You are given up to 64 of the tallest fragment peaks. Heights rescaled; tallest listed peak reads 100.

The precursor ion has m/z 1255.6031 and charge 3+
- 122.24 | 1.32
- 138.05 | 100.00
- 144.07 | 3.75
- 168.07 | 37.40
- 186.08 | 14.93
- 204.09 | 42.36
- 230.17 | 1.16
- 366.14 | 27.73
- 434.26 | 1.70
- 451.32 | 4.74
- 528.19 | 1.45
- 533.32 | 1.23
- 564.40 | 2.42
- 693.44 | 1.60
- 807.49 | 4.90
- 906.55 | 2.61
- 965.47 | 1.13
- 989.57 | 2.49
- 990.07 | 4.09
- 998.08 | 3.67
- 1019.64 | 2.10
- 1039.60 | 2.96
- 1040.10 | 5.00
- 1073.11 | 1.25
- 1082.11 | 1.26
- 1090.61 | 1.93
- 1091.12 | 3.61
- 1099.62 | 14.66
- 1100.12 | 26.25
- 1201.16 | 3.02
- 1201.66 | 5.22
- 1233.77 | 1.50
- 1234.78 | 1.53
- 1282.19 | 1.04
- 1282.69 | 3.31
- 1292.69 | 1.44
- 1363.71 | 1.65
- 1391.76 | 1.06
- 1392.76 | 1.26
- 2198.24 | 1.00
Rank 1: (+304.21)-EVNDTLLVNELK(+304.21) carrying about 1769 Da of N-glycan of unsettled composition, taking the precursor as the M+1 isotope peak
ID confidence: 90%
Neutral mass: 3763.787 Da
Annotated peaks:
- 122.24 | 1.32 "none"
- 138.05 | 100.00 "HexNAc fragment"
- 144.07 | 3.75 "HexNAc fragment"
- 168.07 | 37.40 "HexNAc-2H2O"
- 186.08 | 14.93 "HexNAc-H2O"
- 204.09 | 42.36 "HexNAc"
- 230.17 | 1.16 "none"
- 366.14 | 27.73 "HexHexNAc"
- 434.26 | 1.70 "b1"
- 451.32 | 4.74 "y1"
- 528.19 | 1.45 "Hex2HexNAc"
- 533.32 | 1.23 "b2"
- 564.40 | 2.42 "y2"
- 693.44 | 1.60 "y3"
- 807.49 | 4.90 "y4"
- 906.55 | 2.61 "y5"
- 965.47 | 1.13 "none"
- 989.57 | 2.49 "none"
- 990.07 | 4.09 "none"
- 998.08 | 3.67 "Y0^2"
- 1019.64 | 2.10 "y6"
- 1039.60 | 2.96 "none"
- 1040.10 | 5.00 "none"
- 1073.11 | 1.25 "none"
- 1082.11 | 1.26 "none"
- 1090.61 | 1.93 "none"
- 1091.12 | 3.61 "none"
- 1099.62 | 14.66 "Y1^2"
- 1100.12 | 26.25 "Y1^2 isotope"
- 1201.16 | 3.02 "Y2^2"
- 1201.66 | 5.22 "Y2^2 isotope"
- 1233.77 | 1.50 "y8"
- 1234.78 | 1.53 "y8 isotope"
- 1282.19 | 1.04 "Y3^2"
- 1282.69 | 3.31 "none"
- 1292.69 | 1.44 "none"
- 1363.71 | 1.65 "none"
- 1391.76 | 1.06 "none"
- 1392.76 | 1.26 "none"
- 2198.24 | 1.00 "Y1"

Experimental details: Sample species: Homo sapiens. The sample was digested using trypsin. Data were collected with HCD fragmentation on Orbitrap Exploris 480.